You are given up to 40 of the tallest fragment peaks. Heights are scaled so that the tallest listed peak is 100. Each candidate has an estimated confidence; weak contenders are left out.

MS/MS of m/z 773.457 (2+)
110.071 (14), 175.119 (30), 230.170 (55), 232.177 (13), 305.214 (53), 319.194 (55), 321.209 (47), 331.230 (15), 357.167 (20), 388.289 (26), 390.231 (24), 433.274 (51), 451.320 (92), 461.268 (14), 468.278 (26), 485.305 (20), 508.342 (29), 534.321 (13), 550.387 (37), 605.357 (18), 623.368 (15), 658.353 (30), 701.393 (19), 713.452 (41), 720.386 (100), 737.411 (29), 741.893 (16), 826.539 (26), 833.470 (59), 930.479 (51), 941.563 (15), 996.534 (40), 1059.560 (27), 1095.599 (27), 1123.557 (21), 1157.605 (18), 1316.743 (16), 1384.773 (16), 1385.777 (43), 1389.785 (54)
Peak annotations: b4 = 720.386, y1 = 451.320, b5 = 833.470, cleaved tag = 305.214, b1 = 433.274, y3 = 713.452, b6 = 996.534, y2 = 550.387, b7 = 1095.599, y4 = 826.539, b3 = 605.357, y5 = 941.563, b2 = 534.321
Peptide matches:
* [TMTpro]-QTADIYVK[TMTpro], probability 99%
Bonds covered: 7 of 7 | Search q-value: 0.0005 | From protein: Nesprin-1 (Syne1, Q6ZWR6) | Species: Mus musculus | Precursor neutral mass: 1544.899 Da

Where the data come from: Species: Mus musculus. Recorded for this sample: strain: C57BL/6J; genotype: wild type; mixed in run: ages 6, 15, 24 and 30 months. For digestion, trypsin was used. These spectra were measured on Orbitrap Fusion Lumos.